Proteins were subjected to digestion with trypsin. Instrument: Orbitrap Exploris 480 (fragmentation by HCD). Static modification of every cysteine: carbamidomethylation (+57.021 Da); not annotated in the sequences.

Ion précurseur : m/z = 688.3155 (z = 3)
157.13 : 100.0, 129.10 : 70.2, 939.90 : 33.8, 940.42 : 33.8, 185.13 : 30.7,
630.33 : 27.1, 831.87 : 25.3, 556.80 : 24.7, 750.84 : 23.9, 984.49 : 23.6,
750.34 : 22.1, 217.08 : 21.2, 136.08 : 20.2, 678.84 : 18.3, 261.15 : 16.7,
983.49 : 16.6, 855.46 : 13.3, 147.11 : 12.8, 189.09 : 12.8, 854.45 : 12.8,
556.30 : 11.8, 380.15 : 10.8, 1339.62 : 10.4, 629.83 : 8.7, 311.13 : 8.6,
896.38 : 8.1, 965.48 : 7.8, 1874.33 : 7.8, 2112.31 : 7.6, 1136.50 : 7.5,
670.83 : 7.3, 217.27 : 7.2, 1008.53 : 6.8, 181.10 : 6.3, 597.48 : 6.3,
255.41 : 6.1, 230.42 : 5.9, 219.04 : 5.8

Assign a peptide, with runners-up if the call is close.
AISEYCTDDTEKEFLNK (confident)

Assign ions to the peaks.
m/z 157.13: a2
m/z 129.10: y1-18
m/z 939.90: y15^2
m/z 185.13: b2
m/z 831.87: y13^2
m/z 750.84: y12^2 M+1
m/z 750.34: y12^2
m/z 217.08: int SE
m/z 136.08: Imm-Y
m/z 261.15: y2
m/z 147.11: y1
m/z 189.09: int SE-28
m/z 380.15: int SEY
m/z 1339.62: y11
m/z 896.38: y14^2
m/z 1008.53: y8

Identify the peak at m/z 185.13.
What appears at m/z 185.13 is b2, namely the first 2 residues (AI), charge 1+.

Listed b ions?
b2.

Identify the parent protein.
NADPH--cytochrome P450 reductase (emb-8, Q09590), residues 380 to 396.

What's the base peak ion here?
mz=157.13; ion=a2; description=the first 2 residues (AI), charge 1+, minus CO